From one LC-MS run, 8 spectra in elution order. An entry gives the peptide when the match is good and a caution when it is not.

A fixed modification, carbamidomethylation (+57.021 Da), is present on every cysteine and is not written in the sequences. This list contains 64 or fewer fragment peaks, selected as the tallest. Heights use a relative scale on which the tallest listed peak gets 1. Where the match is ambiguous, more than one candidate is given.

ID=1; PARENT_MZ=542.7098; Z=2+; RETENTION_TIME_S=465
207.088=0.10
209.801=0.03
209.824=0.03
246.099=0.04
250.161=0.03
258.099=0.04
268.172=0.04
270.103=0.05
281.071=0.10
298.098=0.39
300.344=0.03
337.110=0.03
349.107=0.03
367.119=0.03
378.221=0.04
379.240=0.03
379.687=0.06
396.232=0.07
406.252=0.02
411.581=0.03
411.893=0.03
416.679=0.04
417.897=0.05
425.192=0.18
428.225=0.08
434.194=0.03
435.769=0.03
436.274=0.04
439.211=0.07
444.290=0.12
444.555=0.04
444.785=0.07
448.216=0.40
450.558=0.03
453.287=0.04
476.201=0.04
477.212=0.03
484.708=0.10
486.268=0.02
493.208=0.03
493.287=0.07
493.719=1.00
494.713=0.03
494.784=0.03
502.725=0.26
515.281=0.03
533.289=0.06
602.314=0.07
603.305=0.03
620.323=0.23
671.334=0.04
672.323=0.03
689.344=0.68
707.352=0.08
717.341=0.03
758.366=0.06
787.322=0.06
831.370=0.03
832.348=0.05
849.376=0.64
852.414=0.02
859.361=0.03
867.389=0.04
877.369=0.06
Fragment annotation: 268.172 y2 +SR[+6.0201] | 396.232 y3 +Q | 533.289 y4 +H | 620.323 y5 +S | 787.322 y6 +S[+79.9663] | 298.098 b2 +HC | 250.161 y2-H2O | 378.221 y3-H2O | 515.281 y4-H2O | 602.314 y5-H2O | 689.344 y6-H3PO4 | 849.376 y7-H3PO4 | 425.192 y7-H3PO4^2 | 367.119 b3-H3PO4 | 270.103 a2 | 493.719 prec-H3PO4^2
Rank 1: HCS[+79.9663]SHQSR[+6.0201] (confidence 95%)
Calculated monoisotopic mass: 1083.4013 Da
Bond coverage: 5 of 7
Protein: Dual specificity protein kinase CLK4 (CLK4, Q9HAZ1)
Residues: 120-127
Taxon: Homo sapiens
Precursor neutral mass: 1083.405 Da

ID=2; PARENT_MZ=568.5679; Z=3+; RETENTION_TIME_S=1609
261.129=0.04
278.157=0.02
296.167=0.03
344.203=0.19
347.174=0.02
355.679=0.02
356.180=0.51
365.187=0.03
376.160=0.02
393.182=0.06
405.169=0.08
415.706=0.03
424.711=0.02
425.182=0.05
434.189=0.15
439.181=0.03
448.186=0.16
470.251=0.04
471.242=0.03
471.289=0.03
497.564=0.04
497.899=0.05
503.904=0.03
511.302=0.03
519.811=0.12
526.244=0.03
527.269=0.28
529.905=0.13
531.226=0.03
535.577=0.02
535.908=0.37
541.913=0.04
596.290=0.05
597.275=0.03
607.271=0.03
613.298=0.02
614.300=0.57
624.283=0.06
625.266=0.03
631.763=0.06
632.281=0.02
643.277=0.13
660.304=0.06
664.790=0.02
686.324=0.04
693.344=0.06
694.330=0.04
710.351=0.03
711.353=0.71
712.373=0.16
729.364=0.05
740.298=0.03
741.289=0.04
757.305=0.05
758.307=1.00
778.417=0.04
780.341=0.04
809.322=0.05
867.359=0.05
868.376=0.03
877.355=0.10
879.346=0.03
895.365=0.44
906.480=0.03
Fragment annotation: 344.203 y2 +YR[+6.0201] | 405.169 y7^2 | 278.157 b2 +DR[+6.0201] | 393.182 b3 +D | 643.277 b5 +YS | 758.307 b6 +D | 895.365 b7 +H | 448.186 b7^2 | 470.251 y4-H3PO4 | 527.269 y5-H3PO4 | 614.300 y6-H3PO4 | 711.353 y7-H3PO4 | 356.180 y7-H3PO4^2 | 424.711 y8-H3PO4^2 | 607.271 y11-H3PO4^2 | 664.790 y12-H3PO4^2 | 261.129 b2-NH3 | 376.160 b3-NH3 | 625.266 b5-H2O | 740.298 b6-H2O | 877.355 b7-H2O | 439.181 b7-H2O^2 | 531.226 b9-H2O^2 | 631.763 b12-H3PO4^2 | 365.187 a3 | 535.908 prec-H3PO4^3
Rank 1: DR[+6.0201]DYSDHPSGGS[+79.9663]YR[+6.0201] (confidence 95%)
Calculated monoisotopic mass: 1702.6776 Da
Bond coverage: 6 of 13
Precursor neutral mass: 1702.682 Da

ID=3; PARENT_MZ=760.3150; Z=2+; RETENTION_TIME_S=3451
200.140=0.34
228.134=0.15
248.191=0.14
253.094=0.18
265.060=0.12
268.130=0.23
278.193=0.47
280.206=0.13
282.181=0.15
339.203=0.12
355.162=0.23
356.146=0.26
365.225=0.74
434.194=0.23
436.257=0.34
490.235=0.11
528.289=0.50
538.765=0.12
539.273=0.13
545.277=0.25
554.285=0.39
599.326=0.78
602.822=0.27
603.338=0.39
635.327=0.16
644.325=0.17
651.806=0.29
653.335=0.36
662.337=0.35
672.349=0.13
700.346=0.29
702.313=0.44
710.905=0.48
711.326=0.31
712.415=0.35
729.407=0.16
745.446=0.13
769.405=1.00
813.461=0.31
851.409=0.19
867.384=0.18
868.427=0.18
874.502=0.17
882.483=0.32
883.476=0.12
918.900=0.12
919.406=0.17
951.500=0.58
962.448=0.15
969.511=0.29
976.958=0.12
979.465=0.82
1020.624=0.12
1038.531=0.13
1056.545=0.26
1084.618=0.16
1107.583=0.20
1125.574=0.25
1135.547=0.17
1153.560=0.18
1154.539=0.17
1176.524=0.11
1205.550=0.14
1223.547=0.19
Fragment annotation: 278.193 y2 +PR[+6.0201] | 365.225 y3 +S | 528.289 y4 +Y | 599.326 y5 +A | 712.415 y6 +L | 813.461 y7 +T | 882.483 y8-H3PO4 | 962.448 y8-H2O | 969.511 y9-H3PO4 | 1056.545 y10-H3PO4 | 1223.547 y11-H2O | 268.130 b3-H3PO4 | 355.162 b4-H3PO4 | 711.326 prec-H3PO4^2
Rank 1: T[+79.9663]PSSSS[+79.9663]TLAYSPR[+6.0201] (confidence 55%) / TPS[+79.9663]SSS[+79.9663]TLAYSPR[+6.0201] (confidence 35%)
The site of the modification is ambiguous.
Protein: E3 ubiquitin-protein ligase TRAF7 (TRAF7, Q6Q0C0)
Residues: 59-71
Taxon: Homo sapiens
Precursor neutral mass: 1518.615 Da

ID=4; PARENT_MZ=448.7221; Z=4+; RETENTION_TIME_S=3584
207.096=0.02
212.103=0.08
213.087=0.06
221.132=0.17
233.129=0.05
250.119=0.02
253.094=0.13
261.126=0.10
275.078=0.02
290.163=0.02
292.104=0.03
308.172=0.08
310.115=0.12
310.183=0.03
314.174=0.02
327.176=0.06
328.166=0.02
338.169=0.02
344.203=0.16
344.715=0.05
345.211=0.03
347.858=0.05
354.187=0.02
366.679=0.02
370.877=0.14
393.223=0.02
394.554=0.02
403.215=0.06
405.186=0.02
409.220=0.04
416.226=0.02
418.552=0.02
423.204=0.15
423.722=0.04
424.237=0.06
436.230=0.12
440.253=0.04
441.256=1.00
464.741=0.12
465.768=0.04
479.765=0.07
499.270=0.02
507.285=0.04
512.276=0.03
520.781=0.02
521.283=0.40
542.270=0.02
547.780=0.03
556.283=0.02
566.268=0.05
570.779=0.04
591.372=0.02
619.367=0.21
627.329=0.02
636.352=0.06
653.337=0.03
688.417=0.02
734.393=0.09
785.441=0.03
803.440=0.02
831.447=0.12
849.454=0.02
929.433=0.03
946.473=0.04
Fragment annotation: 344.203 y2 +YR[+6.0201] | 441.256 y3 +P | 221.132 y3^2 | 556.283 y4 +D | 653.337 y5 +P | 327.176 y5^2 | 308.172 b3 +LGH | 423.204 b4 +D | 212.103 b4^2 | 479.765 b8^2 | 849.454 y7-H3PO4 | 929.433 y7-H2O | 636.352 y10-H3PO4^2 | 290.163 b3-H2O | 405.186 b4-H2O | 521.283 b9-H3PO4^2 | 627.329 b11-H3PO4^2 | 213.087 DP internal | 233.129 PY-CO internal | 253.094 HD internal | 261.126 PY internal | 310.115 GHD internal
Rank 1: LGHDPYR[+6.0201]LT[+79.9663]PDPYR[+6.0201] (confidence 99%)
Calculated monoisotopic mass: 1790.8544 Da
Bond coverage: 7 of 13
Protein: Protein SON (SON, P18583)
Residues: 951-964
Taxon: Homo sapiens
Precursor neutral mass: 1790.859 Da

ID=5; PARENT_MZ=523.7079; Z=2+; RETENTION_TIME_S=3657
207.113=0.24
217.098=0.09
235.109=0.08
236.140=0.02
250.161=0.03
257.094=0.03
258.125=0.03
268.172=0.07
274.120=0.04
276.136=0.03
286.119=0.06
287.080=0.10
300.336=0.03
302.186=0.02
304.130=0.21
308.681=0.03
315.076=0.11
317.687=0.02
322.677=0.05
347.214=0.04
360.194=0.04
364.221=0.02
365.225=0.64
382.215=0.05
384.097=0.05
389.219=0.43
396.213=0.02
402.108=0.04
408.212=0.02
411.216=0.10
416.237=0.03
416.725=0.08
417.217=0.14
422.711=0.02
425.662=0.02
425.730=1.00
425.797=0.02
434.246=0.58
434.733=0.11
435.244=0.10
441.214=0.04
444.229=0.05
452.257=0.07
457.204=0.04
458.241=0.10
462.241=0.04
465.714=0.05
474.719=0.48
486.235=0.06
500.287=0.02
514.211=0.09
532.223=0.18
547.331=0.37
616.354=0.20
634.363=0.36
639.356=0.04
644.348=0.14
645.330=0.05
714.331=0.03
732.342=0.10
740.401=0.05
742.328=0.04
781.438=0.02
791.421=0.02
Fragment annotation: 268.172 y2 +SR[+6.0201] | 365.225 y3 +P | 532.223 y4 +S[+79.9663] | 732.342 y6 +SI | 315.076 b2 +S[+79.9663]F | 402.108 b3 +S | 250.161 y2-H2O | 347.214 y3-H2O | 434.246 y4-H3PO4 | 514.211 y4-H2O | 547.331 y5-H3PO4 | 634.363 y6-H3PO4 | 714.331 y6-H2O | 317.687 y6-H3PO4^2 | 781.438 y7-H3PO4 | 217.098 b2-H3PO4 | 304.130 b3-H3PO4 | 384.097 b3-H2O | 417.217 b4-H3PO4 | 287.080 a2 | 474.719 prec-H3PO4^2 | 207.113 FS-CO internal | 235.109 FS internal
Rank 1: S[+79.9663]FSIS[+79.9663]PSR[+6.0201] (confidence 98%)
Calculated monoisotopic mass: 1045.3978 Da
Bond coverage: 5 of 7
Protein: Protein SON (SON, P18583)
Residues: 1948-1955
Taxon: Homo sapiens
Precursor neutral mass: 1045.401 Da

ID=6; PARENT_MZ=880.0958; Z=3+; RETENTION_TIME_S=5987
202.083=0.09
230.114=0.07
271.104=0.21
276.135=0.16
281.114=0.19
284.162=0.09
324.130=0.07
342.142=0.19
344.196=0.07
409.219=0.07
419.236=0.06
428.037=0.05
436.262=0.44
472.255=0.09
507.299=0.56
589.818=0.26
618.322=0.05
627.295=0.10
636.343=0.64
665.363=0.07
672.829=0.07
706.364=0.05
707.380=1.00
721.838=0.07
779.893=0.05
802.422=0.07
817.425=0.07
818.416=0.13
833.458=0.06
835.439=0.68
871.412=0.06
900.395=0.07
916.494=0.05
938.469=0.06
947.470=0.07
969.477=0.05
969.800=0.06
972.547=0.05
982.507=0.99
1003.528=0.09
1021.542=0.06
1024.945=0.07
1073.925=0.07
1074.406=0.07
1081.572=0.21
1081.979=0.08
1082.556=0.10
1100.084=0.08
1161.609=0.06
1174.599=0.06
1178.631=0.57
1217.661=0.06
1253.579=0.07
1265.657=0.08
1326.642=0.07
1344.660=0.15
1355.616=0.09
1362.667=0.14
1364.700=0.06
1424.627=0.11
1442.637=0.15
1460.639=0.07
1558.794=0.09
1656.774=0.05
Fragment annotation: 436.262 y4 | 507.299 y5 +A | 636.343 y6 +E | 707.380 y7 +A | 835.439 y8 +Q | 982.507 y9 +F | 1081.572 y10 +V | 1178.631 y11 +P | 589.818 y11^2 | 1265.657 y12 +S | 938.469 y18^2 | 1100.084 y21^2 +PLI | 202.083 b2 +SN | 900.395 b8 | 1460.639 b14 | 1656.774 b16 +PV | 419.236 y4-NH3 | 817.425 y8-H2O | 818.416 y8-NH3 | 409.219 y8-H2O^2 | 1161.609 y11-NH3 | 271.104 b3-H3PO4 | 342.142 b4-H3PO4 | 665.363 b7-H3PO4 | 802.422 b8-H3PO4 | 1362.667 b14-H3PO4 | 1442.637 b14-H2O | 1558.794 b16-H3PO4 | 779.893 b16-H3PO4^2 | 276.135 FQ internal | 284.162 SPV internal | 344.196 PVF internal | 472.255 PVFQ internal
Rank 1: SNS[+79.9663]APLIHGLSDTSPVFQAEAPSAR[+6.0201] (confidence 90%) / S[+79.9663]NSAPLIHGLSDTSPVFQAEAPSAR[+6.0201] (confidence 10%)
The site of the modification is ambiguous.
Calculated monoisotopic mass: 2637.2531 Da
Bond coverage: 13 of 24
Protein: PPP2R1A-PPP2R2A-interacting phosphatase regulator 1 (PABIR1, Q96E09)
Residues: 35-59
Taxon: Homo sapiens
Precursor neutral mass: 2637.266 Da

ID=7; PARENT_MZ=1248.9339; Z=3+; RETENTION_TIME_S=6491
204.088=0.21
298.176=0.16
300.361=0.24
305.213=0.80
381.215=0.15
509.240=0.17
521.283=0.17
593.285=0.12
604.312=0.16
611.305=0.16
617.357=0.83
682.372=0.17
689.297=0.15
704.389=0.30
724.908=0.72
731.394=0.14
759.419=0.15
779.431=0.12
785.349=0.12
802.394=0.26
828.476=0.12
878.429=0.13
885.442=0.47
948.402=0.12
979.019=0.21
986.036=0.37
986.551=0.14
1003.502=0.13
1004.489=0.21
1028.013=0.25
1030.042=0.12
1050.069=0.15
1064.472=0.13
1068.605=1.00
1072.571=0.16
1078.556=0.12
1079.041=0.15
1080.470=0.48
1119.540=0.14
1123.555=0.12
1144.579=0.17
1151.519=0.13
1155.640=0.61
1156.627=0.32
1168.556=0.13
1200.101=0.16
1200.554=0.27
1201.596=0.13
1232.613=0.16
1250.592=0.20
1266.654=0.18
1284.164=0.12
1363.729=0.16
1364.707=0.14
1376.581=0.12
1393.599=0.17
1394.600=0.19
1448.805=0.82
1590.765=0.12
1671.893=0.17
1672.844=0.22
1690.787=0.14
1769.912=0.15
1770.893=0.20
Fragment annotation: 305.213 y3 +PGK[+4.0251] | 617.357 y7 | 704.389 y8 +S | 1068.605 y12 | 1155.640 y13 +S | 1448.805 y16 +PPV | 724.908 y16^2 | 1672.844 y18 +GS[+79.9663] | 885.442 y19^2 +P | 1028.013 y22^2 +PST | 689.297 b7 | 1080.470 b10 +LYD | 1393.599 b13 +PES | 1690.787 b16 +PVT | 759.419 y17-H3PO4^2 | 1671.893 y19-H3PO4 | 979.019 y22-H3PO4^2 | 1284.164 y28-H3PO4^2 | 785.349 b8-NH3 | 1376.581 b13-NH3 | 298.176 PVT internal | 381.215 PPVS internal | 611.305 PESPVT internal | 1394.600 b13 M+1
Rank 1: AMVADNSLYDPESPVTPSTPGS[+79.9663]PPVSPGPLSPGGTPGK[+4.0251] (confidence 90%)
Calculated monoisotopic mass: 3743.7579 Da
Bond coverage: 12 of 37
Protein: RELT-like protein 1 (RELL1, Q8IUW5)
Residues: 136-173
Taxon: Homo sapiens
Precursor neutral mass: 3743.780 Da

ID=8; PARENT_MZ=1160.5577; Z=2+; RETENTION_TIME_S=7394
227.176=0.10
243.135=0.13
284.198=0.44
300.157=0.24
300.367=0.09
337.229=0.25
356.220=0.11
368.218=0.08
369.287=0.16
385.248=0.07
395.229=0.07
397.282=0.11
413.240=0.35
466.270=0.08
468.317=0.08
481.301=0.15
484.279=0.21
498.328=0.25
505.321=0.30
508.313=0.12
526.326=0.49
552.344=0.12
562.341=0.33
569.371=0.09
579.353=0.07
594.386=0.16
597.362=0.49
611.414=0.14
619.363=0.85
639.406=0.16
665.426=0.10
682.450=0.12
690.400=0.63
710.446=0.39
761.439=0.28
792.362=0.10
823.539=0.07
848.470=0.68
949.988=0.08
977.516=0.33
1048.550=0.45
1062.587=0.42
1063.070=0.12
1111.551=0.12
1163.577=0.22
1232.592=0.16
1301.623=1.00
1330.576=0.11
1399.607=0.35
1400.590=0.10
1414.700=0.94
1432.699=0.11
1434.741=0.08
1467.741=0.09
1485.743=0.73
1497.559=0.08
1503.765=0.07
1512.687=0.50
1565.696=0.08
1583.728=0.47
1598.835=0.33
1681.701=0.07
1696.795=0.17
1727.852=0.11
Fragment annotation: 337.229 y3 +GVR[+6.0201] | 505.321 y5 +PA | 562.341 y6 +G | 619.363 y7 +G | 690.400 y8 +A | 761.439 y9 +A | 848.470 y10 +S | 977.516 y11 +E | 1048.550 y12 +A | 1163.577 y13 +D | 1330.576 y14 +S[+79.9663] | 1681.701 y17 +ALS[+79.9663] | 227.176 b2 +LL | 284.198 b3 +G | 397.282 b4 +L | 526.326 b5 +E | 639.406 b6 +L | 710.446 b7 +A | 1232.592 y14-H3PO4 | 1399.607 y15-H3PO4 | 1512.687 y16-H3PO4 | 1583.728 y17-H3PO4 | 792.362 y17-H3PO4^2 | 1696.795 y18-H3PO4 | 508.313 b5-H2O | 369.287 a4 | 498.328 a5 | 611.414 a6 | 682.450 a7 | 243.135 LE internal | 300.157 GLE internal | 356.220 LEL internal | 413.240 LGLE internal
Rank 1: LLGLELALS[+79.9663]S[+79.9663]DAESAAGGPAGVR[+6.0201] (confidence 99%)
Calculated monoisotopic mass: 2319.0856 Da
Bond coverage: 17 of 22
Protein: Microtubule cross-linking factor 2 (MTCL2, O94964)
Residues: 133-155
Taxon: Homo sapiens
Precursor neutral mass: 2319.101 Da

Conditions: The sample was obtained from Homo sapiens. The study asks why CD22BBz CAR T-cells respond poorly to antigen-low leukemia, using SILAC phosphoproteomics. CD22BBz CAR Jurkat cells were co-incubated for 15 minutes with NALM6 cells expressing wild-type or low CD22. Heavy and light CAR-Jurkat cells were mixed per replicate, with label-flip in two of four replicates. Recorded for this sample: strain: Jurkat (CD22BBz CAR clone) co-incubated with NALM6; material: cells; time: 15 min co-incubation; extract: phosphopeptides (TiO2 and Fe-NTA enrichment); fraction: high pH fraction 11. Digestion was done with trypsin. MS2 spectra: HCD, acquired on Q Exactive HF-X.